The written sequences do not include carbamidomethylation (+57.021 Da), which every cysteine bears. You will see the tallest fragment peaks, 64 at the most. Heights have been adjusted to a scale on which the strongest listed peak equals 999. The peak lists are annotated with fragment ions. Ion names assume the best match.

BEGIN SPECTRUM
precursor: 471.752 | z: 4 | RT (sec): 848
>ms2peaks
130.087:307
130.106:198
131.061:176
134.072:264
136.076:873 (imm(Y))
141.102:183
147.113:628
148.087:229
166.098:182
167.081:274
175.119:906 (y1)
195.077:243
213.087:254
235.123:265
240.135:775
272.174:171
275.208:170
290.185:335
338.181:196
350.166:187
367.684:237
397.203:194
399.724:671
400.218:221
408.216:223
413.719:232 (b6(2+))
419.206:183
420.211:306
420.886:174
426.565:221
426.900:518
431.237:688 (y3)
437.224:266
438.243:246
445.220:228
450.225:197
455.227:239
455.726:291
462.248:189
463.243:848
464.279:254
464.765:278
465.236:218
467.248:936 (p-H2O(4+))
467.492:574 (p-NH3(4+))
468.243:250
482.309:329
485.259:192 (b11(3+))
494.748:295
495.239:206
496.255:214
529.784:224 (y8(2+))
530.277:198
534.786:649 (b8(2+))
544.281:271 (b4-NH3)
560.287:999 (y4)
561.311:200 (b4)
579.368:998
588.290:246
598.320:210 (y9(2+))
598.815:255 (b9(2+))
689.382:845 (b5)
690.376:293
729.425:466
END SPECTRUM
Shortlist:
#1 LRYQQHLEQKEQQR, 0.99
Modifications: none
Theoretical neutral mass: 1882.9762 Da
Explained intensity: 35%
Bonds covered: 8 of 13
Precursor neutral mass: 1882.979 Da
Residues whose order the peaks leave open: L1-Q4, L7-E8

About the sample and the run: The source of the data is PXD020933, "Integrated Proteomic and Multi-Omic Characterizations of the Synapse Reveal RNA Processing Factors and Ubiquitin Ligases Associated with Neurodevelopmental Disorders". Organisms in this study: Homo sapiens and Mus musculus. The sample: strain: hiPSC-derived induced neurons; material: induced neurons; time: 3 weeks; extract: postsynaptic density fraction. The digest was prepared with trypsin. Setup: Q Exactive, HCD.